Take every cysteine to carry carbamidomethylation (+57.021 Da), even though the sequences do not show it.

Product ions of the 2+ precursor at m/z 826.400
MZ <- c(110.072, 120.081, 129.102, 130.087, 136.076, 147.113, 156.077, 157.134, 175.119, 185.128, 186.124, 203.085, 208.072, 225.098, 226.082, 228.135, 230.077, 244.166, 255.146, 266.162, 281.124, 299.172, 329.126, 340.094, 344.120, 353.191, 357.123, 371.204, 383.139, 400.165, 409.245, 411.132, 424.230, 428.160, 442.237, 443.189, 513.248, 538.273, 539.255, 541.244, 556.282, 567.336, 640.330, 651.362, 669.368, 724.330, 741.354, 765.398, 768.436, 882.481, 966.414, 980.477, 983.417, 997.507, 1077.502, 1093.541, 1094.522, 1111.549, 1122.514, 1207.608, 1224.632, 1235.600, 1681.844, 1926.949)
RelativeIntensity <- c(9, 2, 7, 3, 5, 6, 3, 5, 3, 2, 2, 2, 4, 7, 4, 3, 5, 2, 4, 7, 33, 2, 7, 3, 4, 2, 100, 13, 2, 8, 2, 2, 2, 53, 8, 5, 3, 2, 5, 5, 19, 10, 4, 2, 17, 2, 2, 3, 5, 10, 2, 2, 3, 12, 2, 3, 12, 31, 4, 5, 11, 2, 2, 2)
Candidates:
1. [Gln->pyro-Glu]-QNMAINDNVLNASHK (99%)
Modifications: cyclisation to pyroglutamate on the N-terminus
Molecular formula: C68H110N22O24S
Calculated mass: 1650.7784 Da
Matched intensity: 82%
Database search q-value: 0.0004
Precursor neutral mass: 1650.785 Da
Residues whose order the peaks leave open: Q1-N2, S13-H14
Assignments:
mz,ion
110.07,Imm-H
129.10,y(1)-H2O+
130.09,y(1)-NH3+
147.11,y(1)+
157.13,int AI-CO
185.13,int AI
203.09,int MA
208.07,b(2)-H2O+
225.10,int SH
226.08,b(2)+
228.14,int IN
230.08,int ND
266.16,y(2)-H2O+
299.17,int AIN
329.13,a(3)+
340.09,b(3)-NH3+
344.12,int NDN
353.19,y(3)-H2O+
357.12,b(3)+
371.20,y(3)+
400.17,a(4)+
411.13,b(4)-NH3+
424.23,y(4)-H2O+
428.16,b(4)+
442.24,y(4)+
443.19,int NDNV
513.25,a(5)+
538.27,y(5)-H2O+
539.26,y(5)-NH3+
541.24,b(5)+
556.28,y(5)+
651.36,y(6)-H2O+
669.37,y(6)+
768.44,y(7)+
882.48,y(8)+
980.48,y(9)-NH3+
983.42,b(9)+
997.51,y(9)+
1093.54,y(10)-H2O+
1094.52,y(10)-NH3+
1111.55,y(10)+
1207.61,y(11)-NH3+
1224.63,y(11)+

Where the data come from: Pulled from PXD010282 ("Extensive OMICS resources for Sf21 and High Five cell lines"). Organisms in this study: Spodoptera frugiperda and Trichoplusia ni. Recorded for this sample: strain: Sf21; material: cells; extract: tryptic peptides, high pH reversed-phase prefractionated; method: MaxQuant Andromeda peak list, HCD FTMS. Proteolysis was carried out with trypsin. Fragment peaks have been charge-reduced to 1+ wherever their charge could be determined.